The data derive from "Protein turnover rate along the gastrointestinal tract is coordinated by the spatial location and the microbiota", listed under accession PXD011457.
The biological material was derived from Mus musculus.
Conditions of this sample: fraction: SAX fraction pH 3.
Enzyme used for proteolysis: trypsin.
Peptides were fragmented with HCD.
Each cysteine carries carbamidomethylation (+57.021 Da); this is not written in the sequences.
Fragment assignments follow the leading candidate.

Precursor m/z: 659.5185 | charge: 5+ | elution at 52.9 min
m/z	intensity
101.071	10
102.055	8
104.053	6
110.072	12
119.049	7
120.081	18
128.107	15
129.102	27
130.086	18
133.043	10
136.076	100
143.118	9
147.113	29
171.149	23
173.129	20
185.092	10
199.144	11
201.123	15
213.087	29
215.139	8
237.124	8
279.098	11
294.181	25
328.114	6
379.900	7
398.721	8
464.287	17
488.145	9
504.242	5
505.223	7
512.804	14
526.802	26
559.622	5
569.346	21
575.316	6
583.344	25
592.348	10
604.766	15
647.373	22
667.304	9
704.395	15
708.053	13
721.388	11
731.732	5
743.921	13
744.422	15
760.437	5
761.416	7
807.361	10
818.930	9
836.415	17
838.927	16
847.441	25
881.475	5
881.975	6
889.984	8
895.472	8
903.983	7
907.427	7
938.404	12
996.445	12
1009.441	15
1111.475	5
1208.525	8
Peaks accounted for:
* 101.071 = Q immonium
* 102.055 = E immonium
* 120.081 = F immonium
* 129.102 = y1-H2O
* 130.086 = y1-NH3
* 133.043 = C(cam) immonium
* 136.076 = Y immonium
* 147.113 = y1
* 185.092 = int DP-CO
* 213.087 = int DP
* 279.098 = int YD
* 294.181 = y2
* 328.114 = int DPD
* 464.287 = y4
* 488.145 = int DPDC
* 526.802 = b10 2+
* 575.316 = y5-NH3
* 583.344 = b11 2+
* 592.348 = y5
* 604.766 = y10 2+
* 647.373 = b12 2+
* 704.395 = b13 2+
* 721.388 = y6
* 761.416 = b14 2+
* 818.930 = b15 2+
* 836.415 = y7
* 838.927 = b16-NH3 2+
* 847.441 = b16 2+
* 895.472 = b17-NH3 2+
* 903.983 = b17 2+
* 996.445 = y8
* 1111.475 = y9
* 1208.525 = y10
Match: SGRRIKPEGAIQNNDGLYDPDCDEQGLFK at M+1
ID confidence: high
Formula: C139H218N42O49S
Monoisotopic mass: 3291.5579 Da
Matched intensity: 64%
Cleavages seen: 17 of 28
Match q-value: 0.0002
Observed mass: 3292.556 Da (M+1 peak)